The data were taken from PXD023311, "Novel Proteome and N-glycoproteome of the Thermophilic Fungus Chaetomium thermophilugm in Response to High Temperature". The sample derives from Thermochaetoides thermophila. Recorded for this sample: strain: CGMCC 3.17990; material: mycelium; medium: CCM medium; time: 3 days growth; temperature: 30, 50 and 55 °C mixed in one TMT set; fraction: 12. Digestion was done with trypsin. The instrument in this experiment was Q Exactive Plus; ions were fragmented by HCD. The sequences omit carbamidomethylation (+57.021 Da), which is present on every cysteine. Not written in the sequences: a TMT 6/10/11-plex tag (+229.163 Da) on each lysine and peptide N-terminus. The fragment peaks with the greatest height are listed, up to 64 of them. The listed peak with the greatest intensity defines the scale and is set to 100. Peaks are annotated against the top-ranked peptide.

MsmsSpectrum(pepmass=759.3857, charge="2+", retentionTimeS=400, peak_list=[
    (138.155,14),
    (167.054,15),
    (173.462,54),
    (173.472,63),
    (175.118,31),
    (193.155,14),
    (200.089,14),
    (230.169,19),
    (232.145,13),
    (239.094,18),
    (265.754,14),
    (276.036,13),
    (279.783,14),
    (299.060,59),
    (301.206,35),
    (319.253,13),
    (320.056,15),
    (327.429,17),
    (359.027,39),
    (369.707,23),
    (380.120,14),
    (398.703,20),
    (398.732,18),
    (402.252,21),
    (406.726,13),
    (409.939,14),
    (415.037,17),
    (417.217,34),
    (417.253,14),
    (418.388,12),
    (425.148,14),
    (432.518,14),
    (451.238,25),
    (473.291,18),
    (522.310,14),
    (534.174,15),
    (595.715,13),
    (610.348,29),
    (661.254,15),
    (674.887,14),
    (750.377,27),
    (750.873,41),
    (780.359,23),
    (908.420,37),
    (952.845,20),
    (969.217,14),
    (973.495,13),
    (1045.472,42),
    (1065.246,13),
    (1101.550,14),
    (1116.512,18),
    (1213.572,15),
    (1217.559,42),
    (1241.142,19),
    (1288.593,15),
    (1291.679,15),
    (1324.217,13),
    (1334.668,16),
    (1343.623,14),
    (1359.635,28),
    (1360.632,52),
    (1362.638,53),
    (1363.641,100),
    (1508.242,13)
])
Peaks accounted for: y1 +R (175.118), y4 +NGA (417.217), y7 +YAE (780.359), y8 +Q (908.420), y9 +H (1045.472), y10 +A (1116.512), y11 +T (1217.559), b1 +A (301.206), b2 +T (402.252), b3 +A (473.291), b4 +H (610.348), b6 2+ +QY (451.238), b8 +AE (1101.550), p-H2O 2+ (750.377), p-NH3 2+ (750.873), cleaved tag (230.169)
Candidates, best first: {"ATAHQYAENGAR": 0.99}
Modifications: only the fixed ones; Monoisotopic mass: 1516.7585 Da; Precursor mass error: -1.1 ppm; Backbone bonds with an ion: 8 of 11; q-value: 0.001; Source protein: Uncharacterized protein (CTHT_0001660, G0RZ45); Location: 53-64; Species: Chaetomium thermophilum; Observed mass: 1516.757 Da; Stretches of unproven order: A7-E8, N9-A11